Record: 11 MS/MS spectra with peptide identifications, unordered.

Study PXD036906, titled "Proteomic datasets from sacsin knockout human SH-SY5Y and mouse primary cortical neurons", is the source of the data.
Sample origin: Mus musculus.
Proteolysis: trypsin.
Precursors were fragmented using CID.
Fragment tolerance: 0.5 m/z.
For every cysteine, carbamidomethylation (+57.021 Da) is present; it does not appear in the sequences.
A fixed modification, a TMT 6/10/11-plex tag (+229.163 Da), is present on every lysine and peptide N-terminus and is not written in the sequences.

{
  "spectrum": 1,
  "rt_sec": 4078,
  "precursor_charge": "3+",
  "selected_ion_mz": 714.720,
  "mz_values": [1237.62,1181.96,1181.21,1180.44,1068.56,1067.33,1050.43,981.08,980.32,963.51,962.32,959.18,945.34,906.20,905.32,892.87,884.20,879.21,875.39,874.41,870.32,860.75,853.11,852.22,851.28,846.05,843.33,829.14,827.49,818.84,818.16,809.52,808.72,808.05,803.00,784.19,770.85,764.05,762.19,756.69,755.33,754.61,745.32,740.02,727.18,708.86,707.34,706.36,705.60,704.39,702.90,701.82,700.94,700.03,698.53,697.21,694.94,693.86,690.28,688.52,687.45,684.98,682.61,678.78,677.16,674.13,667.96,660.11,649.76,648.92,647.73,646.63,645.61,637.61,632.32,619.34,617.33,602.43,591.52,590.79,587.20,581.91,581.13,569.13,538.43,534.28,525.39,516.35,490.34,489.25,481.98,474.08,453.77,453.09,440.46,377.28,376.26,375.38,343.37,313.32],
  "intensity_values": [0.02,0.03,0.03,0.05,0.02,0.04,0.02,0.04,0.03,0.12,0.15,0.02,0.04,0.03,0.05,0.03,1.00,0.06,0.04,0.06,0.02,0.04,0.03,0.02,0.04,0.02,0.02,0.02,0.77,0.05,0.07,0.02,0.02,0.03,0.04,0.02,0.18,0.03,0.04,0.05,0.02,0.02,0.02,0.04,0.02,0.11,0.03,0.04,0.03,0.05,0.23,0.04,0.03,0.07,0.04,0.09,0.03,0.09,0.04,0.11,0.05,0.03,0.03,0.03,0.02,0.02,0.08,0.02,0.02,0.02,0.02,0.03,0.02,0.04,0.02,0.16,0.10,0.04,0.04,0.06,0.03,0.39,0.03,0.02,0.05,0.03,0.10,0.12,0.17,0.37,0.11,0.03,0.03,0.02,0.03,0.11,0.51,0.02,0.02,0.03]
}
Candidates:
  TGCFIATSIGCQQLK: 99%
Matched intensity: 55%
Explained peaks:
376.26: y1
377.28: y1 iso1
481.98: y6^2 or b7-H2O^2
489.25: y2
525.39: b8-H2O^2
581.91: y8^2
617.33: y3
619.34: b10^2
708.86: precursor-H2O^3
745.32: y4
827.49: b13^2
884.20: b14^2
905.32: y5
906.20: y5 iso1
962.32: y6
963.51: y6 iso1
980.32: b7
1180.44: b9
1237.62: b10

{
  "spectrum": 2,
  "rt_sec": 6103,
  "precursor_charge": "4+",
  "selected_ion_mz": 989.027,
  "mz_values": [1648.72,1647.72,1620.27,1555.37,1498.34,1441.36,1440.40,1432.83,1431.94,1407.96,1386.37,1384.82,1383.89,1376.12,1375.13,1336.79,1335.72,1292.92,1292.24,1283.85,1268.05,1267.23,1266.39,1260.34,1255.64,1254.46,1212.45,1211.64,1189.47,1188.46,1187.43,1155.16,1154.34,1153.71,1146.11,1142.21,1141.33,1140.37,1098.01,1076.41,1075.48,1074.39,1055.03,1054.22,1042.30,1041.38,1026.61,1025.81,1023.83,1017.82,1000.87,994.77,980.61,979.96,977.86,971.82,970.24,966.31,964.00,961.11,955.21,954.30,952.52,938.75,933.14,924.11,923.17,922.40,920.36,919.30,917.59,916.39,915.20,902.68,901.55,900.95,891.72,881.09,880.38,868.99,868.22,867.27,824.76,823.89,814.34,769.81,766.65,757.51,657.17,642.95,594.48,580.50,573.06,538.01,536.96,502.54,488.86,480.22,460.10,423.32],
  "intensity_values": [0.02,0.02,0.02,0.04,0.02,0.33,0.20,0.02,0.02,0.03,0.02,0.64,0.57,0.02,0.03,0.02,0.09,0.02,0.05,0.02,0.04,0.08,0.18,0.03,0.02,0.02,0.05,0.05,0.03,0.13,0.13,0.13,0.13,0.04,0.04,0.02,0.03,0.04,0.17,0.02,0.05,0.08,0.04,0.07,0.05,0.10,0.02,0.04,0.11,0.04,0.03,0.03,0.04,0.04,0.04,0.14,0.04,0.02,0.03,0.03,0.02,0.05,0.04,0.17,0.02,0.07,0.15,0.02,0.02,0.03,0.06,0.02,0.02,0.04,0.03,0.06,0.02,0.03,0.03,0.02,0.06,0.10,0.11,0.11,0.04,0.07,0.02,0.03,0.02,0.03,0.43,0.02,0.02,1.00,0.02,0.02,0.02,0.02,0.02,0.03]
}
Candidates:
  KEENDIPSCDLSGFVRPSPIIVSSPLSTFFR: 99%
Matched intensity: 53%
Explained peaks:
538.01: b5^2
594.48: b6^2
823.89: b10^2
824.76: y15^2 or b18-H2O^3
867.27: y7
868.22: y7 iso1
938.75: b21^3
954.30: y8
955.21: y8 iso1
971.82: b22^3
1041.38: y9
1042.30: y9 iso1
1054.22: y19^2
1074.39: b5
1098.01: y20^2
1140.37: y10
1141.33: y10 iso1
1154.34: y21^2
1187.43: b6
1211.64: y22^2
1266.39: b7-H2O
1267.23: b7-H2O iso1
1383.89: y25^2
1440.40: y26^2
1647.72: y15
1648.72: b26^2

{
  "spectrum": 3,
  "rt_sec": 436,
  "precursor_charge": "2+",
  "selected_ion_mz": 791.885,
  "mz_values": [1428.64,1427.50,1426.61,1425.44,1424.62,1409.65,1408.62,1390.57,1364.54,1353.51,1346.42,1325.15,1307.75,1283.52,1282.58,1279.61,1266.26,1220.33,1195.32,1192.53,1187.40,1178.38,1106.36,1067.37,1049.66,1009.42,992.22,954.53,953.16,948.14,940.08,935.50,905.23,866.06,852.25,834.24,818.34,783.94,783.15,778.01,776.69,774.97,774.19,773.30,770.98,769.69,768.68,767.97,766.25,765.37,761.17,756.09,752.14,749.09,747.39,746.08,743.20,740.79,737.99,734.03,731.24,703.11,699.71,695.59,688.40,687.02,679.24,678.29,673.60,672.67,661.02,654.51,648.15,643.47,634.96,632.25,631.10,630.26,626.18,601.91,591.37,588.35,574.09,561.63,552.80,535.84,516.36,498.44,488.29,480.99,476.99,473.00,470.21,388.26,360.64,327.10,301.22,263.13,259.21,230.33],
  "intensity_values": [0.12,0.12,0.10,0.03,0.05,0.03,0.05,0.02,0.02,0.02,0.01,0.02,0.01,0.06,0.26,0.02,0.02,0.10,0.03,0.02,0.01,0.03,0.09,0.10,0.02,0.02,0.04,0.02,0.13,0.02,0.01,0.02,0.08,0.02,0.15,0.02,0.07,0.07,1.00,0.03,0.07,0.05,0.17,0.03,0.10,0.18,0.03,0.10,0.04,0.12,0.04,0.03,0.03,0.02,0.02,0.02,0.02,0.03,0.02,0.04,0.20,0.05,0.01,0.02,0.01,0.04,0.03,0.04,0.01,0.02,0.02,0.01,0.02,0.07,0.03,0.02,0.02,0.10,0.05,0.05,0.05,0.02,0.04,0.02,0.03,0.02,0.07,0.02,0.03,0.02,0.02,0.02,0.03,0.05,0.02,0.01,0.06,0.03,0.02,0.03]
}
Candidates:
  ASQNTSSSNNSTR: 99%
Matched intensity: 55%
Explained peaks:
301.22: b1
388.26: b2
488.29: a3
516.36: b3
574.09: y5-NH3
591.37: y5
630.26: b4
631.10: b4 iso1
678.29: y6
731.24: b5
747.39: y7-H2O
765.37: y7
766.25: y7 iso1
783.15: precursor-H2O^2
818.34: b6
834.24: y8-H2O
852.25: y8
905.23: b7
953.16: y9
992.22: b8
1067.37: y10
1106.36: b9
1178.38: y11-NH3
1195.32: y11
1220.33: b10
1282.58: y12
1283.52: y12 iso1
1408.62: b12
1409.65: b12 iso1

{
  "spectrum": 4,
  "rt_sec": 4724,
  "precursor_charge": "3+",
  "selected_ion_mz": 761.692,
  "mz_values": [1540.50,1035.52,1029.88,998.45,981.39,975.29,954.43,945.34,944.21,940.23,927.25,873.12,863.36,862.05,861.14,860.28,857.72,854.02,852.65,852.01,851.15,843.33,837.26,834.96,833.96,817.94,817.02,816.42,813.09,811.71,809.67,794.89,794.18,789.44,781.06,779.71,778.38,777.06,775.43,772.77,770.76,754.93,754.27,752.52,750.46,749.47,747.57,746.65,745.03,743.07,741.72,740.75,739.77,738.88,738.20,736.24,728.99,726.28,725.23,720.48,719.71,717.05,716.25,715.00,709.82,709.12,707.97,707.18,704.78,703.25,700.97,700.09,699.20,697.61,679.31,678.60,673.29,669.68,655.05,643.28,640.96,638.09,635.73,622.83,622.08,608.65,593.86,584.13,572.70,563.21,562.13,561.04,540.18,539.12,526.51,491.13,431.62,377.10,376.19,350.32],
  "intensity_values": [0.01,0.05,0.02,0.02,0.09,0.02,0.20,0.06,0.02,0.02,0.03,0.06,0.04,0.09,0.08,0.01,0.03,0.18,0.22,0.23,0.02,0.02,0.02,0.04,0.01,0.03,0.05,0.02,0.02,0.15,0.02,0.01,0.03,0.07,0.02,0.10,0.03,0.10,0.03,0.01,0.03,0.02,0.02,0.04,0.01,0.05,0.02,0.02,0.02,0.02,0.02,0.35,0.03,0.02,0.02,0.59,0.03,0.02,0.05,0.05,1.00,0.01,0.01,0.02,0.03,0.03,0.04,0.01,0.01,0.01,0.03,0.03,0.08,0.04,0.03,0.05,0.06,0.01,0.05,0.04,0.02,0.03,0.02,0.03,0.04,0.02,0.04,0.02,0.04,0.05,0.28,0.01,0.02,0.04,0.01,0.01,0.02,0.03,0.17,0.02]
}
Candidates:
  SSSFSSWDDGADSYWK: 99%
Matched intensity: 29%
Explained peaks:
376.19: y1
377.10: y1 iso1
562.13: y2
563.21: y2 iso1
638.09: b4
736.24: y10^2 or b12^2
779.71: y11^2 or b13^2
852.65: b14-H2O^2 or b14-NH3^2
927.25: y5
954.43: b15^2
981.39: y6-NH3

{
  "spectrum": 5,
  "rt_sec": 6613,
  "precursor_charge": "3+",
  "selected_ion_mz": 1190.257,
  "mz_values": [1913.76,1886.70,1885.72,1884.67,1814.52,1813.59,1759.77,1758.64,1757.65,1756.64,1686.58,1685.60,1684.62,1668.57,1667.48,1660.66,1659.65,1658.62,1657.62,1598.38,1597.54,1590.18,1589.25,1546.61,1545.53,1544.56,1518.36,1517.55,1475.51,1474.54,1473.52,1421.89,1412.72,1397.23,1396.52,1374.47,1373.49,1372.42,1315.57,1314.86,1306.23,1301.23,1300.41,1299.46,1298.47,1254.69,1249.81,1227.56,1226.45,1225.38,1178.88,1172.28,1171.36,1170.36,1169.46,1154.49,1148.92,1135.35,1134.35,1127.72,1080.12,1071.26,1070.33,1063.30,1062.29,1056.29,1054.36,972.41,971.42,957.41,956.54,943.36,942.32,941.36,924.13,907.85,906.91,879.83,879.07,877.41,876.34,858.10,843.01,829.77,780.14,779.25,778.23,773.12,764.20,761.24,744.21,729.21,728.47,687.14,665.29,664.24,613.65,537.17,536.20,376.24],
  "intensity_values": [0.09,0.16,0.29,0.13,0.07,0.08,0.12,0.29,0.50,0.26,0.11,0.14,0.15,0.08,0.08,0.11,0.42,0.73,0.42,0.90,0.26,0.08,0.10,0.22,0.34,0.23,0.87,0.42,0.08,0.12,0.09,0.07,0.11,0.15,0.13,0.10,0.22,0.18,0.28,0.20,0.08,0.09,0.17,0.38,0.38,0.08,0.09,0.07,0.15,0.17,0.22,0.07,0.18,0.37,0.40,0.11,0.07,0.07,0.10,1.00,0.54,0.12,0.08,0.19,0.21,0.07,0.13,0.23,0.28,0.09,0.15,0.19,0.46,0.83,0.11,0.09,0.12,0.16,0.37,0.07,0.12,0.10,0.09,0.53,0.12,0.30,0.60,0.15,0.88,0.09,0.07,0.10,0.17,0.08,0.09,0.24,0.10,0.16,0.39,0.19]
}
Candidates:
  LEQEFGEYFTAIVQGDTLEDIYNQCK: 99%
Matched intensity: 40%
Explained peaks:
376.24: y1
536.20: y2
537.17: y2 iso1
664.24: y3
665.29: y3 iso1
729.21: b4
761.24: y4-NH3
778.23: y4
779.25: y4 iso1
843.01: y12^2
876.34: b5
877.41: b5 iso1
879.07: b13^2
906.91: y13^2
941.36: y5
942.32: y5 iso1
956.54: y14^2
971.42: b15^2
1054.36: y6
1062.29: b7
1070.33: b17-H2O^2
1169.46: y7
1170.36: y7 iso1
1225.38: b8
1226.45: b8 iso1
1298.47: y8
1299.46: y8 iso1
1314.86: b21^2
1372.42: b9
1396.52: b22^2
1473.52: b10
1517.55: b24^2
1544.56: b11
1657.62: b12
1684.62: y12
1685.60: y12 iso1
1756.64: b13

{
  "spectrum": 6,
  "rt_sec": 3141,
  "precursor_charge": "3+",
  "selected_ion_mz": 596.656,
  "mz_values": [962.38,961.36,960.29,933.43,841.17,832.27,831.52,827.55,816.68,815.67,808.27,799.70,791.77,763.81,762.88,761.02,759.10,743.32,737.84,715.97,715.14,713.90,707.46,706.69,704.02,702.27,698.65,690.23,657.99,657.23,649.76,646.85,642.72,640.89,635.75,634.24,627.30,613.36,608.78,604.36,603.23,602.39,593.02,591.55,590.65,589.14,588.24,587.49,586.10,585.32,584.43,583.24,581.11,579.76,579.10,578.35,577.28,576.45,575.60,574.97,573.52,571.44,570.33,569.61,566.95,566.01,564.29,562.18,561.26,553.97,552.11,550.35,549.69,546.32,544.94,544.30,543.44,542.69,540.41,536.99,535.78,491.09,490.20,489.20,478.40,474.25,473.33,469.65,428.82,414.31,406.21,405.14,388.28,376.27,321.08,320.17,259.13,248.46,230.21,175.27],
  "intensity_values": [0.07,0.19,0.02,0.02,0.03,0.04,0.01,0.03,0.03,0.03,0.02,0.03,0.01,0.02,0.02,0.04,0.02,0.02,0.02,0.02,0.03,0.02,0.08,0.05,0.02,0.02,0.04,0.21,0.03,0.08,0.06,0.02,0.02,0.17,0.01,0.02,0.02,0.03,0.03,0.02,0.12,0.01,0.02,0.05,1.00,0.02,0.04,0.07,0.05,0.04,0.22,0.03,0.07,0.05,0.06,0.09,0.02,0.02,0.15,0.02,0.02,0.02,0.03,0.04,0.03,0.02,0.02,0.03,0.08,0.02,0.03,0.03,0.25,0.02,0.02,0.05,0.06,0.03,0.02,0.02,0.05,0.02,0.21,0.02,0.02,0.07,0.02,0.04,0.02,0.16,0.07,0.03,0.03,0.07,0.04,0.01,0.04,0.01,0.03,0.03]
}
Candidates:
  EDVSTAEHSLNK: 99%
Matched intensity: 50%
Explained peaks:
376.27: y1
414.31: y5^2
474.25: b2
490.20: y2
491.09: y2 iso1
549.69: b8^2
584.43: b9-H2O^2
590.65: precursor-H2O^3
603.23: y3
604.36: y3 iso1
640.89: b10-H2O^2
690.23: y4
827.55: y5
832.27: b6
961.36: b7
962.38: b7 iso1

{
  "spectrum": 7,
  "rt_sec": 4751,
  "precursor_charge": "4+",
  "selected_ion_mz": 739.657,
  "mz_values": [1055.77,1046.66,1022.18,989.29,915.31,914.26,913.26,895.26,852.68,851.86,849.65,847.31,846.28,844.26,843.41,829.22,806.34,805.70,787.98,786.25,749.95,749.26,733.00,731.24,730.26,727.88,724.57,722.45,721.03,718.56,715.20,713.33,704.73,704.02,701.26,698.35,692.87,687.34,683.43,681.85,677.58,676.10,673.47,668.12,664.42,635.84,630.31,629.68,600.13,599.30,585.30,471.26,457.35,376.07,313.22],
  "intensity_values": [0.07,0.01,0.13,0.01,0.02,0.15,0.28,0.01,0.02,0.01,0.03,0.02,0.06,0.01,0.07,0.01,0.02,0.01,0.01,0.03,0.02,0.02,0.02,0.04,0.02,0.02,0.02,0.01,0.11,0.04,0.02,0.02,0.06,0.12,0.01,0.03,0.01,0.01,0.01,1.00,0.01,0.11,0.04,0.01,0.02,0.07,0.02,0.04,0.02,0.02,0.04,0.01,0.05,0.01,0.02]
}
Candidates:
  TAEDSLPSDLSLNLKPDTPALSGR: 90%
Matched intensity: 67%
Explained peaks:
457.35: y9^2
635.84: y10^2
681.85: b15^3
704.02: y18^3
721.03: b12-H2O^2
843.41: b14^2
849.65: y14^2
913.26: y9
914.26: y9 iso1
1022.18: b15^2
1055.77: y18^2

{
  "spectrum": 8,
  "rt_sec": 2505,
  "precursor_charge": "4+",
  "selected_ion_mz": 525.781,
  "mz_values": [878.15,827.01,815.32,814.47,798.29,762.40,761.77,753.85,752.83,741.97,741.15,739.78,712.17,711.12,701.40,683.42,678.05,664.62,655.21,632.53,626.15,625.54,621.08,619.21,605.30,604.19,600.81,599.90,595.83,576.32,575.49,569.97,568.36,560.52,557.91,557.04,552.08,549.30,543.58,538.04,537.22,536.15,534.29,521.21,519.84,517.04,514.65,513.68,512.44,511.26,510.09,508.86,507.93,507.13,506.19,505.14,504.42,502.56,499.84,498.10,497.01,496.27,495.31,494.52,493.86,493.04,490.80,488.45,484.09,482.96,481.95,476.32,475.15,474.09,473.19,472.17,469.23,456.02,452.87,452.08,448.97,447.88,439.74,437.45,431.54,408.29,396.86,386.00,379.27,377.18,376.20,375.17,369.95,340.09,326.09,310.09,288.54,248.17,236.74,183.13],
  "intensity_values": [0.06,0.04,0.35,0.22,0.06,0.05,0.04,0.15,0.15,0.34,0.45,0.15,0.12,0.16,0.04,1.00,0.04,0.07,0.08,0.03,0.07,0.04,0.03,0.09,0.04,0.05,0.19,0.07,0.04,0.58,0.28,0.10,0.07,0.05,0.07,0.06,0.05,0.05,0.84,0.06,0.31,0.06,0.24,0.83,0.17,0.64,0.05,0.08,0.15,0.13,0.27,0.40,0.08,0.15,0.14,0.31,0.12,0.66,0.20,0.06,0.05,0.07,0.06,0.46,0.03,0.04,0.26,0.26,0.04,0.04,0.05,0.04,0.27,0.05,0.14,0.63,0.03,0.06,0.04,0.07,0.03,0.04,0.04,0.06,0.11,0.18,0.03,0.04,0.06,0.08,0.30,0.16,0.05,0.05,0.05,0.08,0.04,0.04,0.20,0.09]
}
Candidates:
  IEREHQISSGDFPSLR: 95%
Matched intensity: 27%
Explained peaks:
236.74: y4^2 or b2^2
375.17: y3
472.17: y4 or b2
521.21: precursor-H2O^4
543.58: y14^3 or b12^3
576.32: b13^3
619.21: y5
655.21: b9^2
741.15: b11^2
815.32: y14^2 or b12^2

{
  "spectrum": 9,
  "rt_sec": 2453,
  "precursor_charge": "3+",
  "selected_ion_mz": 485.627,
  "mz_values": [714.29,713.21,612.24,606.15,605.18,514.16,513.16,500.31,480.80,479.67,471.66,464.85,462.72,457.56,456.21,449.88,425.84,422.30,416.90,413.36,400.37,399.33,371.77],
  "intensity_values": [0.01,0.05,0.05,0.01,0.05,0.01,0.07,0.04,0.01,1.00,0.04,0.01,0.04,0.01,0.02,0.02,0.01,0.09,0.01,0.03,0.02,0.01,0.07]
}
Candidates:
  YVIHTVGPIAR: 99%
Matched intensity: 88%
Explained peaks:
371.77: b4^2
422.30: b5^2
456.21: y4
462.72: b6-H2O^2
471.66: b6^2
479.67: precursor-H2O^3
500.31: b7^2
513.16: y5
514.16: y5 iso1
612.24: y6
713.21: y7
714.29: y7 iso1

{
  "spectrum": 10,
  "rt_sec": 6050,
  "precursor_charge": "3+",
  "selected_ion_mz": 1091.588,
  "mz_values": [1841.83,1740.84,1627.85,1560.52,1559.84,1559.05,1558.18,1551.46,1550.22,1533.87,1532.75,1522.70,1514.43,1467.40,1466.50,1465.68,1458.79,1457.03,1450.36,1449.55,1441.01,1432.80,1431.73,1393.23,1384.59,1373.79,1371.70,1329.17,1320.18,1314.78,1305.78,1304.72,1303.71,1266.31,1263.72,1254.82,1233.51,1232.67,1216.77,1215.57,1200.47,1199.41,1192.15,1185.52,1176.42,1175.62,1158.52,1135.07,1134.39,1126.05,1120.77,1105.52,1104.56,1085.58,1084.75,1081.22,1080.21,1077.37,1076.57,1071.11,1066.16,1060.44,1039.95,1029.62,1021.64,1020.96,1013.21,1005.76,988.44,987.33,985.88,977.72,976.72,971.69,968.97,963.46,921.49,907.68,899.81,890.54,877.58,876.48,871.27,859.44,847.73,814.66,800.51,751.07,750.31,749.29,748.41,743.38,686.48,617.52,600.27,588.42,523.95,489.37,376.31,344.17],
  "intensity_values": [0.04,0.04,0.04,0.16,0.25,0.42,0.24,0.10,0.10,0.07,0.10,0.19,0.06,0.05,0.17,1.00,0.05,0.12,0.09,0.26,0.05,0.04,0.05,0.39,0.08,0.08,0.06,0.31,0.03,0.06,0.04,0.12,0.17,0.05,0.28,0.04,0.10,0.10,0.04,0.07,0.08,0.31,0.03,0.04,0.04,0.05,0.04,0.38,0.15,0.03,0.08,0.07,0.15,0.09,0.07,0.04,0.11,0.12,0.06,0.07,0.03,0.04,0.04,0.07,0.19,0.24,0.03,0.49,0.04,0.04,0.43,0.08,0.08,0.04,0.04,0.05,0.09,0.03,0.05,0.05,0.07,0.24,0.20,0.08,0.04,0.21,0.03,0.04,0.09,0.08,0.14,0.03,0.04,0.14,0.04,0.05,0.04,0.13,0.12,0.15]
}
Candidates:
  NPSTNFREPVQQLTQAQVEQMQLK: 99%
Matched intensity: 56%
Explained peaks:
344.17: b1
376.31: y1
489.37: y2
588.42: b8^2
617.52: y3
686.48: b10^2
743.38: b5
748.41: y4
749.29: y4 iso1
750.31: b11^2
814.66: b12^2 or y12-H2O^2
859.44: y5-NH3
871.27: b13^2
876.48: y5
877.58: y5 iso1
890.54: b6
921.49: b14^2
976.72: b15-H2O^2
985.88: b15^2
1005.76: y6
1020.96: b16^2
1104.56: y7
1105.52: y7 iso1
1135.07: b18^2
1158.52: b8-NH3
1175.62: b8
1192.15: y18^2
1199.41: b19^2
1232.67: y8
1303.71: y9
1304.72: y9 iso1
1329.17: b21^2
1371.70: b10
1431.73: y10
1432.80: y10 iso1
1449.55: b23^2
1465.68: y23^2
1532.75: y11
1533.87: y11 iso1
1627.85: b12
1740.84: b13
1841.83: b14

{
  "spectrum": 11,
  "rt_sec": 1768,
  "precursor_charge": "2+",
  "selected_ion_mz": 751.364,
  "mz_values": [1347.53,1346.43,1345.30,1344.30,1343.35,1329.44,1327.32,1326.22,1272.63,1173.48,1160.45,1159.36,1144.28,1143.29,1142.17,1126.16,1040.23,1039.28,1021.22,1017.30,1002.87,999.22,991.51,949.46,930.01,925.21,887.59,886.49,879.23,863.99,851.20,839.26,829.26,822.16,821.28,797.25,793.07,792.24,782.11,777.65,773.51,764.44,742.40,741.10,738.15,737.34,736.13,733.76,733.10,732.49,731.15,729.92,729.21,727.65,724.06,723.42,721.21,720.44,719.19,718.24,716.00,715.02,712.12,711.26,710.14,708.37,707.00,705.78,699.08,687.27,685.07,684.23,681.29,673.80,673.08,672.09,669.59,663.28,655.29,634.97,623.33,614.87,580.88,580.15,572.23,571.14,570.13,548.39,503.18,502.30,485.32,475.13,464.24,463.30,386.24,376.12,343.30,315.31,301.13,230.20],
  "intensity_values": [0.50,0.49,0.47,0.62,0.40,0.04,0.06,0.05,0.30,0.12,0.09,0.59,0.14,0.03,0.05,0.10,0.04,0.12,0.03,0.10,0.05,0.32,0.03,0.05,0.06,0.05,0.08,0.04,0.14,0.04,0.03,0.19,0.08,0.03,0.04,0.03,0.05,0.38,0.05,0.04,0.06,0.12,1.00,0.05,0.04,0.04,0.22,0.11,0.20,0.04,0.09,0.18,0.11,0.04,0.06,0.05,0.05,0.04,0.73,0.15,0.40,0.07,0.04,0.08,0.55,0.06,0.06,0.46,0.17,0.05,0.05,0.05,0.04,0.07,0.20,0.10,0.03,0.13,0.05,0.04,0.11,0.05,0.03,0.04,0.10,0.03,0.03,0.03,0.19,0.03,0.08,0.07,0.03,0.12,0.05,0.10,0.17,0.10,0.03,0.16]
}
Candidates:
  LCCESCSK: 99%
Matched intensity: 35%
Explained peaks:
315.31: a1
343.30: b1
376.12: y1
463.30: y2
464.24: y2 iso1
475.13: a2
485.32: b2-H2O
503.18: b2
580.15: y7^2
623.33: y3
663.28: b3
710.14: y4
711.26: y4 iso1
742.40: precursor-H2O^2
792.24: b4
793.07: b4 iso1
821.28: y5-H2O
839.26: y5
879.23: b5
999.22: y6
1021.22: b6-H2O
1039.28: b6
1040.23: b6 iso1
1159.36: y7
1160.45: y7 iso1